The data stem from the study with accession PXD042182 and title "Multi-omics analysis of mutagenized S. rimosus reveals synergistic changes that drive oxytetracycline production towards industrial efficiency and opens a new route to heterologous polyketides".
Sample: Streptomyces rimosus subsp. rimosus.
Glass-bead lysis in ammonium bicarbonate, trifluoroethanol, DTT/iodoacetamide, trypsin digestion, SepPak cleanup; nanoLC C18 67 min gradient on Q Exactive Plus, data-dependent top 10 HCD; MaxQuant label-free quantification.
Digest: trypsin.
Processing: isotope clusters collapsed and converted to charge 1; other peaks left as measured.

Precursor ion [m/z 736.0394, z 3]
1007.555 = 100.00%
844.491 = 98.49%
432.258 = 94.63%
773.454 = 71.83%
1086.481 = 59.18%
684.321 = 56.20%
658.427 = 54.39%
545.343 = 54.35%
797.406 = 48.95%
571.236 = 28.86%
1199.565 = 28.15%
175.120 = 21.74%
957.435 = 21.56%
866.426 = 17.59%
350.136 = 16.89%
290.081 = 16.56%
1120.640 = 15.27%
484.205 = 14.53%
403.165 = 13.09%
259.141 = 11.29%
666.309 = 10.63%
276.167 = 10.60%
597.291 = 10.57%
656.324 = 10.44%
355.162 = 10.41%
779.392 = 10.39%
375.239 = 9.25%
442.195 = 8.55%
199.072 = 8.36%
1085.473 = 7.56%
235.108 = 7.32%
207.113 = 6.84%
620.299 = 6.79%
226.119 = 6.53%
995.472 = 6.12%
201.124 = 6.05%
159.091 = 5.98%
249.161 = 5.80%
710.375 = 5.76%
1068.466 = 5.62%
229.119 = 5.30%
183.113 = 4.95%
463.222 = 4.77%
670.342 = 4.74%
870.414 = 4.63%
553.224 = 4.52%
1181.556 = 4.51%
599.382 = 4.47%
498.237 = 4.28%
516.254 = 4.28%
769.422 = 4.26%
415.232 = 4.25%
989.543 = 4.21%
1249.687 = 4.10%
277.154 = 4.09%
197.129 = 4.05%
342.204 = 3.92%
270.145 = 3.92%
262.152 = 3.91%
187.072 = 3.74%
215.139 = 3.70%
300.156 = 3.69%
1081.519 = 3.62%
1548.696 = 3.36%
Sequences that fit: {"SPQEEILC(+57.02)ELYADLLGVTR": "near certain, 99%"}
Modifications: carbamidomethylation on C8
Molecular formula: C96H156N24O33S
Calculated monoisotopic mass: 2205.0987 Da
Error: -1.1 ppm
Cleavages seen: 15 of 18
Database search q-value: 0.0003
From protein: Tyrocidine synthase 3 (tycC3, A0ABY3YY77)
Organism: Streptomyces rimosus
Neutral mass: 2205.096 Da
Residues whose order the peaks leave open: S1-E4
Marked peaks: 175.120: y1, 183.113: int(VT-H2O), 187.072: int(AD), 201.124: int(VT), 207.113: int(YA-CO), 226.119: int(PQ), 229.119: int(DL), 235.108: int(YA), 249.161: int(LY-CO), 259.141: y2-NH3, 276.167: y2, 277.154: int(LY), 290.081: int(C(+57.02)E), 300.156: int(ADL), 342.204: int(DLL), 350.136: int(YAD), 355.162: int(PQE), 375.239: y3, 403.165: int(LC(+57.02)E), 415.232: y4-NH3, 432.258: y4, 442.195: b4, 463.222: int(LYAD), 484.205: int(PQEE), 545.343: y5, 553.224: b5-H2O, 571.236: b5, 597.291: int(PQEEI), 656.324: a6, 658.427: y6, 666.309: b6-H2O, 684.321: b6, 710.375: int(PQEEIL), 773.454: y7, 779.392: b7-H2O, 797.406: b7, 844.491: y8, 957.435: b8, 989.543: y9-H2O, 1007.555: y9, 1068.466: b9-H2O, 1086.481: b9, 1120.640: y10, 1181.556: b10-H2O, 1199.565: b10, 1249.687: y11, 1548.696: b13